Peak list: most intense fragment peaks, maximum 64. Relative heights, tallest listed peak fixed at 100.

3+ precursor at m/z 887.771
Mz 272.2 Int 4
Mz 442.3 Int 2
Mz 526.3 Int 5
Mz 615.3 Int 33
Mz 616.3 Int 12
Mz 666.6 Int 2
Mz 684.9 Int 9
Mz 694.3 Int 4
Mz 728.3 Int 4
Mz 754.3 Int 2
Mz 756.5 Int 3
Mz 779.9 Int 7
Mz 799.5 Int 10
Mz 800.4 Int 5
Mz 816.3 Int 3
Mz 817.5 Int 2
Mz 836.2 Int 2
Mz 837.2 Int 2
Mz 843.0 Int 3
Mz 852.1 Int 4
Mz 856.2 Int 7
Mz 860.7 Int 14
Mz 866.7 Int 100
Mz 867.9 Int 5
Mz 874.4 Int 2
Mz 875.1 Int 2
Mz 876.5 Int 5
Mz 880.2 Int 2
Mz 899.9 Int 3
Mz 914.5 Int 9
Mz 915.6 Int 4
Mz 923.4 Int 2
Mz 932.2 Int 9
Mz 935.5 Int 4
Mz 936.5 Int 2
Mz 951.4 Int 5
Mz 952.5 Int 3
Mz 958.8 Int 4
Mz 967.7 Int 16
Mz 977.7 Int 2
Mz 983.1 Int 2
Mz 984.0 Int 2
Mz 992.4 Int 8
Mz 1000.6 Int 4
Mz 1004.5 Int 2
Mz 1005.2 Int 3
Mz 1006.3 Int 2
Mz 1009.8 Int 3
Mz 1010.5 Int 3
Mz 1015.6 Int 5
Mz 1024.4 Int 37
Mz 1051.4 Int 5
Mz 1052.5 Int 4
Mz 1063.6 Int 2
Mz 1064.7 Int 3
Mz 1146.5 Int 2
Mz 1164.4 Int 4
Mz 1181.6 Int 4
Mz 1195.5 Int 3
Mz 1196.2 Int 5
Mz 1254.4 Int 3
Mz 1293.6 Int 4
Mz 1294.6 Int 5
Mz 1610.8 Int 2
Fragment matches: 272.2: y2, 526.3: y9^2, 615.3: y5, 616.3: y5 isotope, 684.9: y12^2, 694.3: b4, 799.5: y7, 800.4: y7 isotope, 874.4: b13^2, 914.5: y8, 915.6: y8 isotope, 932.2: b14^2, 951.4: b6, 952.5: b6 isotope, 967.7: b15^2, 1024.4: b16^2, 1195.5: b19^2, 1293.6: b9, 1610.8: b12
Leading candidate: [TMT6plex]-SVMM[Oxidation]WALNDSTEHDALPFVPR
ID confidence: tentative, 50%
Runners-up: [TMT6plex]-SVM[Oxidation]MWALNDSTEHDALPFVPR - tentative, 45%
Source protein: Guanine nucleotide-binding protein (PAPYR_234, A0ABQ8UVT2)
Position in protein: 42-62

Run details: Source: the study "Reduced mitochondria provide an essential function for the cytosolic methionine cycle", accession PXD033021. Species of origin: Paratrimastix pyriformis. Sample details: material: cells; tmt channels: differential centrifugation subcellular fractions (LOPIT). The digest was prepared with trypsin. How were the spectra acquired? On Orbitrap Fusion, using CID. Fragment masses are of low resolution, good to about 0.5 m/z.